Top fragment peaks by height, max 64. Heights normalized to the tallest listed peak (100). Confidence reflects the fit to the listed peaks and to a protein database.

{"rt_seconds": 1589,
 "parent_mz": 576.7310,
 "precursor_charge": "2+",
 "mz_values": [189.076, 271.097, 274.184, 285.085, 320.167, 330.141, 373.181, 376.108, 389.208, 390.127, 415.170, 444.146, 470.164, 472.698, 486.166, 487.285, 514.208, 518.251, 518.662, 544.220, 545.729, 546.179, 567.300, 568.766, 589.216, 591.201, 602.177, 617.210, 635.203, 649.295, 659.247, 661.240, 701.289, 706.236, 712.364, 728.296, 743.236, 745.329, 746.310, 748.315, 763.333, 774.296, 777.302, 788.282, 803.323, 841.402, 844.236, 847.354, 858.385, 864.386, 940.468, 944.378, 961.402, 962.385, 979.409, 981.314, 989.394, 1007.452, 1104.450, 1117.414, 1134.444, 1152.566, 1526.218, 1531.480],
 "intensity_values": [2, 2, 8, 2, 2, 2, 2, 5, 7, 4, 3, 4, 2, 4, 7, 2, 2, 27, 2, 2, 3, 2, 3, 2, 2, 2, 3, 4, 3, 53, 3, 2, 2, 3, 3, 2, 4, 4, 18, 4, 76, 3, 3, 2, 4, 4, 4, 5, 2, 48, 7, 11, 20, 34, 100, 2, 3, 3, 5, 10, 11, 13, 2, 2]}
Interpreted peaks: y2 274.184; y3 389.208; y4 518.251; y5 649.295; y6 763.333; y7 864.386; y8 979.409; b3 390.127; b5 635.203; y6-18 745.329; y6-17 746.310; y7-17 847.354; y8-18 961.402; y8-17 962.385; b4-18 486.166; b5-18 617.210
Interpretation: (+42.01)-MDTNMEDVR, probability 0.99
Elemental formula: C44H73N13O19S2
Intensity explained: 71%
Protein's organism: Periconia digitata
Precursor neutral mass: 1151.447 Da
Residues whose order the peaks leave open: V8-R9

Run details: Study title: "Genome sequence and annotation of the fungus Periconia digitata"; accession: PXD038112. The sample analysed here came from Periconia digitata. Sample details: strain: Y3 (CNCM I-4278); material: mycelium. The protease used was trypsin. Run on timsTOF Pro.